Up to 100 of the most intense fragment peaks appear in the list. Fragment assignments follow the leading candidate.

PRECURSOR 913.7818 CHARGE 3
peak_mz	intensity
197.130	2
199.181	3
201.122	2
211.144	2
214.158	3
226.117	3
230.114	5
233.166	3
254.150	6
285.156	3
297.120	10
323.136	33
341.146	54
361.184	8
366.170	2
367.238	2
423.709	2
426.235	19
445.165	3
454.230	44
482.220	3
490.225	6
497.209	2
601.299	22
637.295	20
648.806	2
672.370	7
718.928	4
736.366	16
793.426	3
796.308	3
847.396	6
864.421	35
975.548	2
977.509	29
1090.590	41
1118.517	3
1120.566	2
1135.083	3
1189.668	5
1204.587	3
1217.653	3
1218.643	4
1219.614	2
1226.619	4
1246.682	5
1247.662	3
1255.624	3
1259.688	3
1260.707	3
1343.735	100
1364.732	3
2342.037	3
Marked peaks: 226.117 int QP, 230.114 int TQ, 254.150 int PGV, 323.136 b3-H2O, 341.146 b3, 361.184 y3, 367.238 int PGVL, 423.709 y7-H2O^2+, 426.235 a4, 454.230 b4, 490.225 y4, 601.299 b5, 637.295 y5, 672.370 y12^2+, 736.366 y6, 793.426 y14^2+, 847.396 y7-NH3, 864.421 y7, 977.509 y8, 1090.590 y9, 1189.668 y10, 1246.682 y11, 1255.624 y22-NH3^2+, 1343.735 y12
Match: [Gln->pyro-Glu]-QTQIFSTYSDNQPGVLIQVFEGER
Estimated probability: 99%
Other possibilities: none in contention
Chemical formula: C122H183N31O41 | Calculated monoisotopic mass: 2738.3188 Da | Taxon: Danio rerio | Neutral mass: 2738.324 Da | Residues the ladder does not order: Q1-Q3, S6-D10, N11-Q12, G22-R24

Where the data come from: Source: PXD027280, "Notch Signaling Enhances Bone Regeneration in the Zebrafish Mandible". The biological material was derived from Danio rerio. Sample details: material: regenerating mandible tissue. Digested with trypsin. The measurements were made on Q Exactive HF. Fragment m/z values are singly charged equivalents where a charge could be assigned, and as recorded otherwise.